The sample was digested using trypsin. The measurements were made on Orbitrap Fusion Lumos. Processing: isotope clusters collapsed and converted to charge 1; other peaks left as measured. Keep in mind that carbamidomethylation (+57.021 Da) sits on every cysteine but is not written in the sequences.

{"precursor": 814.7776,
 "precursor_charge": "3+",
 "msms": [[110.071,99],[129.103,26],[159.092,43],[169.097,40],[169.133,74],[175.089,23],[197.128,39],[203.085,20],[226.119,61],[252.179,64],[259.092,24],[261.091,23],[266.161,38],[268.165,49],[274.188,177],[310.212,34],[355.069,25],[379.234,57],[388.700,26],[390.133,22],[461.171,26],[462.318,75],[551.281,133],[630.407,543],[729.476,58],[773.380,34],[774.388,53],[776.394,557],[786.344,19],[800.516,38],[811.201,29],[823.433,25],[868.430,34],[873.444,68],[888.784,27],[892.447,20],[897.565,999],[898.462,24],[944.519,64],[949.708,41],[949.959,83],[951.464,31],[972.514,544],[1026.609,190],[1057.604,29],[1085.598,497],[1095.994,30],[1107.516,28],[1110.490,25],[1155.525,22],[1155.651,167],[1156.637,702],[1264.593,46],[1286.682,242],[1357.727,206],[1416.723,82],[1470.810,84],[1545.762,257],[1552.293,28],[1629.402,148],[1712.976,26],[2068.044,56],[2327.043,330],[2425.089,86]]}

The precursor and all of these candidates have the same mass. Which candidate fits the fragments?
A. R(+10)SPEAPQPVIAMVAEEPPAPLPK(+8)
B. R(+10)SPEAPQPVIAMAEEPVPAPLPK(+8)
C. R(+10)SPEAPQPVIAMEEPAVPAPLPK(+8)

C; R(+10)SPEAPQPVIAMEEPAVPAPLPK(+8). Compare the matched b and y ions: 14 for A, 15 for B and 21 for C.

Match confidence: 99%
Matched peaks: 252.179 y_2, 462.318 y_4, 630.407 y_6, 729.476 y_7, 800.516 y_8, 897.565 y_9, 1026.609 y_10, 1155.651 y_11, 1286.682 y_12, 1357.727 y_13, 1470.810 y_14, 551.281 b_5, 776.394 b_7, 388.700 b_7++, 873.444 b_8, 972.514 b_9, 1085.598 b_10, 1156.637 b_11, 1416.723 b_13, 1545.762 b_14, 773.380 b_14++, 944.519 a_9, 1057.604 a_10, 169.097 int. AP, 169.133 int. PV-CO, 175.089 int. AM-CO, 197.128 int. PV, 203.085 int. AM, 226.119 int. PQ, 259.092 int. EE, 261.091 int. ME, 268.165 int. PAV, 310.212 int. PVI, 379.234 int. PAPL, 390.133 int. MEE, 461.171 int. AMEE